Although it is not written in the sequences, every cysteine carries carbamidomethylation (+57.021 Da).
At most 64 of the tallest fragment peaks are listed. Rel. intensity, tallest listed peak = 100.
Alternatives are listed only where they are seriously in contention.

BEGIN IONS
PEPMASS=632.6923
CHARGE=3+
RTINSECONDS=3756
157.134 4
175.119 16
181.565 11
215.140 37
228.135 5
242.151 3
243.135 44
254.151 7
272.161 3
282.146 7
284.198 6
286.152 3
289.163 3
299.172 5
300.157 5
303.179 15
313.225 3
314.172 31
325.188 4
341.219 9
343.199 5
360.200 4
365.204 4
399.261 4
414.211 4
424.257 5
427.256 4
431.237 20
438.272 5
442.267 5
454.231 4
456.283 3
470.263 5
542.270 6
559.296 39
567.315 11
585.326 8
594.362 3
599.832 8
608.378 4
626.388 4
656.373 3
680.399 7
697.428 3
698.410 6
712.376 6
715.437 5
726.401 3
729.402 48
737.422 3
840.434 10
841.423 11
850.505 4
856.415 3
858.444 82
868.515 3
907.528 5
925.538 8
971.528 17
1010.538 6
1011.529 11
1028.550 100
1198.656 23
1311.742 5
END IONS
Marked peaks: 175.12 (y1+); 215.14 (a2+); 228.14 (int(K[+42.0106]G)); 242.15 (int(ALG)); 243.14 (b2+); 254.15 (int(LGT-H2O)); 272.16 (int(LGT)); 282.15 (int(EK[+42.0106]-H2O)); 284.20 (int(LK[+42.0106])); 286.15 (y2-NH3+); 299.17 (int(K[+42.0106]Q)); 300.16 (int(EK[+42.0106])); 303.18 (y2+); 314.17 (b3+); 341.22 (int(LK[+42.0106]G)); 343.20 (int(ALGT)); 365.20 (y5++); 399.26 (a4+); 414.21 (y3-NH3+); 427.26 (b4+); 431.24 (y3+); 442.27 (int(GTLK[+42.0106])); 470.26 (int(K[+42.0106]GIE)); 542.27 (y4-NH3+); 559.30 (y4+); 567.32 (b6-H2O+); 585.33 (b6+); 599.83 (y9++); 656.37 (y10++); 680.40 (b7-H2O+); 698.41 (b7+); 712.38 (y5-NH3+); 726.40 (y12-H2O++); 729.40 (y5+); 840.43 (y6-H2O+); 841.42 (y6-NH3+); 850.51 (b8-H2O+); 858.44 (y6+); 868.52 (b8+); 907.53 (b9-H2O+); 925.54 (b9+); 971.53 (y7+); 1010.54 (y8-H2O+); 1011.53 (y8-NH3+); 1028.55 (y8+); 1198.66 (y9+); 1311.74 (y10+)
Leading candidate: LEALGTLK[+42.0106]GIEK[+42.0106]QQQR (highly likely, 90%)
Formula: C82H142N24O27
Error: +3.9 ppm
Matched intensity: 90%
Backbone bonds with an ion: 13 of 15
Taxon: Saccharomyces cerevisiae
Neutral mass: 1895.055 Da

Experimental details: Organism(s): Saccharomyces cerevisiae. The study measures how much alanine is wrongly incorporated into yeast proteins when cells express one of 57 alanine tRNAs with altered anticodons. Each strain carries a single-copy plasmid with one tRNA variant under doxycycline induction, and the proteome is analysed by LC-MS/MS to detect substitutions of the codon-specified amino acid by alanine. Experimental condition: material: cells; medium: medium lacking leucine and uracil. Digestion was done with trypsin. Spectra from Orbitrap Eclipse, fragmentation method HCD.